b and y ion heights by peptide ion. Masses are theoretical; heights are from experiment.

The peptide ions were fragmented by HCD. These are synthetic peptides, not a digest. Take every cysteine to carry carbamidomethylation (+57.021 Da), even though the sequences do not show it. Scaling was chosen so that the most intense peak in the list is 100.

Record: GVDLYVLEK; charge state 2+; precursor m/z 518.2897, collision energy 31
(147.113, 72) y1
(157.097, 100) b2
(272.124, 48) b3
(276.155, 22) y2
(382.731, 1) y6^2+
(385.208, 2) b4
(389.239, 45) y3
(488.308, 21) y4
(548.271, 1) b5
(651.371, 47) y5
(764.455, 27) y6
(879.482, 82) y7
(889.467, 1) b8

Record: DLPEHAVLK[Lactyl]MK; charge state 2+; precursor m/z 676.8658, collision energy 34
(147.113, 34) y1
(229.118, 16) b2
(278.153, 19) y2
(326.171, 3) b3
(449.763, 68) y7^2+
(478.269, 21) y3
(514.284, 6) y8^2+
(562.810, 100) y9^2+
(591.353, 18) y4
(592.273, 4) b5
(619.352, 11) y10^2+
(663.310, 6) b6
(690.422, 28) y5
(761.459, 43) y6
(762.378, 8) b7
(875.462, 7) b8
(898.518, 35) y7
(1027.560, 14) y8
(1075.578, 8) b9
(1124.613, 29) y9

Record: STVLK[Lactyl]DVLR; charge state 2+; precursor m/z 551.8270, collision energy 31
(175.119, 100) y1
(189.087, 45) b2
(288.155, 13) b3
(288.203, 27) y2
(301.181, 3) b5^2+
(351.711, 15) y5^2+
(387.271, 15) y3
(408.253, 17) y6^2+
(457.787, 2) y7^2+
(502.298, 18) y4
(702.414, 65) y5
(716.383, 1) b6
(815.499, 49) y6
(914.567, 39) y7

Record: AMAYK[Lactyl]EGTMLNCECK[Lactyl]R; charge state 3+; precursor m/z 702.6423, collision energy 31
(175.119, 72) y1
(203.085, 80) b2
(274.122, 41) b3
(332.658, 1) y4^2+
(375.235, 57) y2
(412.186, 2) b7^2+
(437.185, 15) b4
(469.695, 16) y6^2+
(584.772, 6) b10^2+
(637.301, 16) b5
(642.281, 2) y9^2+
(766.344, 11) b6
(823.365, 6) b7
(835.371, 4) y12^2+
(924.413, 33) b8
(938.382, 100) y6
(952.421, 2) y14^2+
(966.404, 1) b15^2+
(1051.466, 2) y7
(1055.454, 11) b9
(1283.554, 1) y9

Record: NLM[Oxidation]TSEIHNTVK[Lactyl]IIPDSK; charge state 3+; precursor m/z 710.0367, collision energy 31
(147.113, 26) y1
(228.134, 62) b2
(234.145, 72) y2
(349.172, 17) y3
(375.170, 14) b3
(446.225, 100) y4
(579.266, 20) b10^2+
(628.801, 10) b11^2+
(662.367, 4) y11^2+
(672.393, 26) y6
(692.292, 1) b6
(728.859, 13) b12^2+
(785.401, 8) b13^2+
(826.946, 8) y14^2+
(872.509, 16) y7
(877.470, 20) y15^2+
(942.435, 4) b8
(950.988, 18) y16^2+
(971.577, 6) y8
(1056.478, 4) b9
(1072.625, 18) y9
(1256.594, 9) b11
(1323.727, 2) y11